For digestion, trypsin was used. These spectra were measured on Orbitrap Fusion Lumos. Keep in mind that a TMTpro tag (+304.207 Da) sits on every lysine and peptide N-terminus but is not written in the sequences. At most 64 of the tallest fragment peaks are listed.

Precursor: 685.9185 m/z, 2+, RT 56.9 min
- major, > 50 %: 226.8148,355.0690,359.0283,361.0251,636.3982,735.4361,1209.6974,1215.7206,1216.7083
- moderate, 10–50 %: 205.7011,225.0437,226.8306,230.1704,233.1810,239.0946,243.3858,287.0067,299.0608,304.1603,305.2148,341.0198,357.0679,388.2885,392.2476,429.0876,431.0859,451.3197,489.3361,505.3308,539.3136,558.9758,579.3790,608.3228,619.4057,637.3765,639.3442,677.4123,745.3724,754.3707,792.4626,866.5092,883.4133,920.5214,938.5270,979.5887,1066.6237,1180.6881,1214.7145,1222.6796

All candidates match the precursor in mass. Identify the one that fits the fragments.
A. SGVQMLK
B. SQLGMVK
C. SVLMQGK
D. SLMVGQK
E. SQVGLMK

Select D (SLMVGQK). Matched b and y fragment ions: 4 for A, 4 for B, 6 for C, 10 for D and 4 for E.

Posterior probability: 98%
Assigned peaks:
305.2148  tag ion
392.2476  b1
451.3197  y1
505.3308  b2
579.3790  y2
636.3982  y3
677.4123  parent-NH3²⁺
735.4361  b4
792.4626  b5
866.5092  y5
920.5214  b6
979.5887  y6